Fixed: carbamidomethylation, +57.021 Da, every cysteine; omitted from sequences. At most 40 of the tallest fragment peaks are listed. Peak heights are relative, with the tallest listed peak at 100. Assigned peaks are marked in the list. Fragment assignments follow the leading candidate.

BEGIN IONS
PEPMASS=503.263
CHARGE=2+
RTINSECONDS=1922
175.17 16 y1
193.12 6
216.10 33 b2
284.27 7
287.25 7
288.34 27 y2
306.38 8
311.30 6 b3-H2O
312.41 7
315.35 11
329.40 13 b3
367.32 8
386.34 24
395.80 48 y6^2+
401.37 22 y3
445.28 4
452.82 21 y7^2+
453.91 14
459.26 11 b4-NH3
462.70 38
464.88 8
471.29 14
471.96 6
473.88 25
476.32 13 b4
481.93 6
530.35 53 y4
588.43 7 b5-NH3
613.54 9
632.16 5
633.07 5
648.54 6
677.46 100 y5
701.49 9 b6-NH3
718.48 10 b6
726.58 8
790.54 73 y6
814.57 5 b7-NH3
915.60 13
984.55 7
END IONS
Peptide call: TNIM(ox)EILR (99%)
Mods: oxidation on M4 | Explained intensity: 66% | Bonds covered: 7 of 7 | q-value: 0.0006 | Organism: Homo sapiens | Order not shown by the fragments: none

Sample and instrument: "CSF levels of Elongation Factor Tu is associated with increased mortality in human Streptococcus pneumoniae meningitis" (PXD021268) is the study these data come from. Source organism: Homo sapiens. Sample conditions: material: cerebrospinal fluid; clinical group: pneumococcal meningitis; time: hospital admission, before antibiotics. The proteins had been digested by trypsin. These are CID spectra acquired on LTQ Orbitrap. The fragment scans are low resolution (about ±0.5 m/z).